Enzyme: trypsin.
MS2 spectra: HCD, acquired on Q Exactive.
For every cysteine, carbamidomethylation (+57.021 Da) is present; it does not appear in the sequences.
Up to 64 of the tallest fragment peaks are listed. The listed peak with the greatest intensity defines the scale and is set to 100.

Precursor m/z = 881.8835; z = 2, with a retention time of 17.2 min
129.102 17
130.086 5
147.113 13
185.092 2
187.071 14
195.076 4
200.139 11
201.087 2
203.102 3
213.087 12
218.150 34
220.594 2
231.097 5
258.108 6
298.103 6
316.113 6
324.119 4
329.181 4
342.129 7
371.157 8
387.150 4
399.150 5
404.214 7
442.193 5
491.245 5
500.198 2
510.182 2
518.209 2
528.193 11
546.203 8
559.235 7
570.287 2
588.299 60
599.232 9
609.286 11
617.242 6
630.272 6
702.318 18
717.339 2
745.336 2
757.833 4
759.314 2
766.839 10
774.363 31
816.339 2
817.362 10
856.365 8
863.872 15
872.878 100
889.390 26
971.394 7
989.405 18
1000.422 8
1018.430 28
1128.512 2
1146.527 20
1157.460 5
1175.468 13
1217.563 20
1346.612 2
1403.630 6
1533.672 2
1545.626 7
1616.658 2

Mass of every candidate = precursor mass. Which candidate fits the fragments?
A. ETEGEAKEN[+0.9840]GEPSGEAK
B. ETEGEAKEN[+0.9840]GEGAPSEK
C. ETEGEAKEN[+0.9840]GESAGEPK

Answer: A, ETEGEAKEN[+0.9840]GEPSGEAK. How many b and y ions match? 25 for A, 21 for B and 21 for C.

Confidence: 99%
Peak annotations:
y1-H2O+	129.10
y1-NH3+	130.09
y1+	147.11
int. PS	185.09
int. EG	187.07
y2-H2O+	200.14
int. EA	201.09
a2+	203.10
b2-H2O+	213.09
y2+	218.15
b2+	231.10
int. GEA	258.11
int. EGE-H2O	298.10
int. EGE	316.11
y3-H2O+	329.18
b3-H2O+	342.13
int. GEPS	371.16
int. EGEA	387.15
b4-H2O+	399.15
y4+	404.21
int. PSGEA	442.19
y5+	491.25
a5+	518.21
b5-H2O+	528.19
b5+	546.20
y6-H2O+	570.29
y6+	588.30
b6-H2O+	599.23
y12++	609.29
b6+	617.24
y14++	702.32
y7+	717.34
b7+	745.34
y15-H2O++	757.83
y15++	766.84
y8+	774.36
y16++	817.36
b8-H2O+	856.37
p-H2O++	872.88
y9+	889.39
b9-H2O+	971.39
b9+	989.41
y10-H2O+	1000.42
y10+	1018.43
y11-H2O+	1128.51
y11+	1146.53
b11-H2O+	1157.46
b11+	1175.47
y12+	1217.56
y13+	1346.61
y14+	1403.63
b15+	1545.63
b16+	1616.66